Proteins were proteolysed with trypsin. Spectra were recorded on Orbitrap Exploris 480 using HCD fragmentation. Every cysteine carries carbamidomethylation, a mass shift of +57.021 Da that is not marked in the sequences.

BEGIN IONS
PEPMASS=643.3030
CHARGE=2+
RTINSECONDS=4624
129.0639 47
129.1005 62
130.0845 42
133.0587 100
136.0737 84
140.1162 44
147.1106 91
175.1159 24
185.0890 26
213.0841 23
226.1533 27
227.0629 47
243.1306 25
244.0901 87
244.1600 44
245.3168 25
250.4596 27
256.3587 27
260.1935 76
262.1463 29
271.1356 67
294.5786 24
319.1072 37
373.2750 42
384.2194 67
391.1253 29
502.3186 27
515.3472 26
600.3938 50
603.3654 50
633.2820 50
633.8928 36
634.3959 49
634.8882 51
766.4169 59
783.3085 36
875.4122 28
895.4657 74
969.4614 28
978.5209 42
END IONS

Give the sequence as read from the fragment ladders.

The neutral mass of the precursor (m/z 643.3030, 2+) is 1284.591 Da.

y ladder (C-terminus first), start = water + proton (19.018):
y1 147.1106: +128.0928 = K
y2 260.1935: +113.0829 = L/I
y3 373.2750: +113.0815 = L/I
y4 502.3186: +129.0436 = E
y5 603.3654: +101.0468 = T
y6 766.4169: +163.0515 = Y
y7 895.4657: +129.0488 = E
Last y ion to MH+: 390.13 = a gap (residues unknown)

For the b series, read from the N-terminus and start from a proton (1.007):
b2 244.0901: +243.0828 = a gap, perhaps D + Q, or E + N, or G + W
b3 391.1253: +147.0352 = M(+15.99)

Putting the steps together: <243.0828>M(+15.99)EYTELLK. This is not a full sequence. I and L are not distinguished.

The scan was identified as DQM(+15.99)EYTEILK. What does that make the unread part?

DQ accounts for the 243.0828 gap (calc. 243.086).
Its calculated mass is 1284.591 Da, and the precursor gives 1284.591.

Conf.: high, 99%
Annotated peaks:
129.1005  y1-H2O
130.0845  y1-NH3
136.0737  immonium Y
147.1106  y1
227.0629  b2-NH3
244.0901  b2
260.1935  y2
373.2750  y3
391.1253  b3
502.3186  y4
603.3654  y5
766.4169  y6
895.4657  y7